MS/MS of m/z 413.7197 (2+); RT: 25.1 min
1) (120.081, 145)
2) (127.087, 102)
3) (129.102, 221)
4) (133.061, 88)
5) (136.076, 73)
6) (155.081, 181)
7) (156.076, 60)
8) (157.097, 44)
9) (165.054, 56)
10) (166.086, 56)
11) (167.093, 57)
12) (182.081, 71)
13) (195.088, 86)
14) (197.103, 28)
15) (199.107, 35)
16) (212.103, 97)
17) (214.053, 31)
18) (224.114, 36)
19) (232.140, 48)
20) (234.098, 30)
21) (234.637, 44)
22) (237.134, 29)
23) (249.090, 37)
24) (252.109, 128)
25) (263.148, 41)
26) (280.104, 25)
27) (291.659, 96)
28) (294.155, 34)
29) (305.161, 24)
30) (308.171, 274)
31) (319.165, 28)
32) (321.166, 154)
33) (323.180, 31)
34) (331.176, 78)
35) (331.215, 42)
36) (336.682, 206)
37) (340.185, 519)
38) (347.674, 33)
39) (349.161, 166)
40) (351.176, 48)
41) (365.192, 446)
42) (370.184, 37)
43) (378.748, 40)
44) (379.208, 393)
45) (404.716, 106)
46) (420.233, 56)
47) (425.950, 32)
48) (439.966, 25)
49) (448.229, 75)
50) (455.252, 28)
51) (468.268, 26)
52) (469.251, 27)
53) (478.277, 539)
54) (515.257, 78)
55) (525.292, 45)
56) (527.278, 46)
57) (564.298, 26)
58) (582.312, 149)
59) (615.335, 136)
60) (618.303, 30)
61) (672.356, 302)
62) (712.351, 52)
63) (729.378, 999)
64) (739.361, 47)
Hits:
1. PGGHVGRF [99%]
Modifications: none | Formula: C37H55N13O9 | Calculated mass: 825.4246 Da | Intensity explained: 71% | Backbone bonds with an ion: 6 of 7 | Protein: Large ribosomal subunit protein uL4 (RPL4, P36578) | Protein positions: 242-249 | Taxon: Homo sapiens | Observed mass: 825.425 Da | Order taken from the database: G6-R7
What each peak is:
mz,ion
120.081,immonium F
127.087,a2
129.102,internal VG-CO
155.081,b2
157.097,internal VG
166.086,y1
167.093,internal GH-CO
195.088,internal GH
212.103,b3
237.134,internal HV
252.109,internal GGH
294.155,internal GHV
305.161,y2-NH3
308.171,y5++
321.166,a4
331.176,b7++
336.682,y6++
349.161,b4
351.176,internal GGHV
365.192,y7++
379.208,y3
404.716,precursor-H2O++
420.233,a5
448.229,b5
478.277,y4
615.335,y5
672.356,y6
712.351,y7-NH3
729.378,y7

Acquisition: The sample was obtained from Homo sapiens. The sample: strain: HEK 293T; extract: chymotrypsin digest. Protease: chymotrypsin. For these measurements the instrument was Q Exactive and fragmentation was done by HCD.